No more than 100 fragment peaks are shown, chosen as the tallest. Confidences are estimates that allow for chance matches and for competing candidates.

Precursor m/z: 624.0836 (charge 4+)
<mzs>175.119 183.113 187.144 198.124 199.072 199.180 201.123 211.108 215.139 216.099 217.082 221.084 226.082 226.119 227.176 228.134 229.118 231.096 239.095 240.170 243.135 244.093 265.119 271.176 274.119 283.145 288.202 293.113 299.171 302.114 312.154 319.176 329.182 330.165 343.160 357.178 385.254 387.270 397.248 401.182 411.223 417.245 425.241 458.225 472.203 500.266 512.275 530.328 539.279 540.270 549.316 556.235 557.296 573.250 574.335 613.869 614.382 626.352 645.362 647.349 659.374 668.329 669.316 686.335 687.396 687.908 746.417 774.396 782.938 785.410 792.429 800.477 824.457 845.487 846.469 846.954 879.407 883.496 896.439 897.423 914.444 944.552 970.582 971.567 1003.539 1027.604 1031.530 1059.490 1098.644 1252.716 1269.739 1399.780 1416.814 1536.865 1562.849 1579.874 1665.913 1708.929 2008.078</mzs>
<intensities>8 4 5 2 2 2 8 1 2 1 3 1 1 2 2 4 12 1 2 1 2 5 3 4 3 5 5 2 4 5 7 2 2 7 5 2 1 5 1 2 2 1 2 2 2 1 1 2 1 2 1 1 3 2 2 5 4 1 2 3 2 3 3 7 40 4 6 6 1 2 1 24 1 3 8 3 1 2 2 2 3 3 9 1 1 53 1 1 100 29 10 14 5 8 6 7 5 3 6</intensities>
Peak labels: {"y1": 175.12, "int(TL-CO)": 187.14, "int(DT-H2O)": 199.07, "int(IL-CO)": 199.18, "a2": 201.12, "b2-H2O": 211.11, "int(TL)": 215.14, "int(NE-CO)": 216.10, "int(DT)": 217.08, "int(NE-H2O)": 226.08, "int(IL)": 227.18, "int(LN)": 228.13, "b2": 229.12, "int(NE)": 244.09, "int(EY-CO)": 265.12, "y2-NH3": 271.18, "y2": 288.20, "int(EY)": 293.11, "int(AGGI)": 299.17, "b3-H2O": 312.15, "int(FK[+43.0058])": 319.18, "int(TLN)": 329.18, "b3": 330.17, "int(NEV)": 343.16, "int(LNE)": 357.18, "y3": 387.27, "b4-H2O": 425.24, "int(TLNE)": 458.23, "int(NEVE)": 472.20, "b5-H2O": 539.28, "b5-NH3": 540.27, "b5": 557.30, "b6-H2O": 668.33, "b6-NH3": 669.32, "b6": 686.34, "y5": 687.40, "b7": 785.41, "y6": 800.48, "b8-H2O": 896.44, "b8-NH3": 897.42, "b8": 914.44, "y8": 970.58, "y9": 1027.60, "b9-H2O": 1059.49, "y10": 1098.64, "y11-NH3": 1252.72, "y11": 1269.74, "y12-NH3": 1399.78, "y12": 1416.81, "y13-NH3": 1562.85, "y13": 1579.87, "y14": 1708.93}
ID: IDTLNEVEYFK[+43.0058]AGGILHYVLR [90%]
Elemental formula: C115H177N29O33 | Calculated mass: 2492.3064 Da | Mass error: -0.4 ppm | Bonds covered: 16 of 20 | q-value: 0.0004 | Source protein: Aconitate hydratase A (acnA, Q9I3F5) | Location: 887-907 | Taxon: Pseudomonas aeruginosa | Neutral mass: 2492.305 Da | Order taken from the database: I1-D2, L4-N5, G14-I15, H17-Y18

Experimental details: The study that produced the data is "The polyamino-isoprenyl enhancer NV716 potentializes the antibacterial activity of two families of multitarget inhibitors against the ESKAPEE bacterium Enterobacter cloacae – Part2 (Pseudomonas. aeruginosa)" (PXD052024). The sample was taken from Pseudomonas aeruginosa BWHPSA046. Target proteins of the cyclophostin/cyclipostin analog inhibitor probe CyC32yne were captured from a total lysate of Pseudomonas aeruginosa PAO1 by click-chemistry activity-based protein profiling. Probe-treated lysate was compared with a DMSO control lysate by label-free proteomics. Conditions of this sample: strain: PAO1; material: total cell lysate; extract: streptavidin enrichment of desthiobiotin-clicked proteins. Protein digestion was performed with trypsin. The peptides were measured on Q Exactive Plus. Charge deconvolution was applied to those fragments whose charge was readable.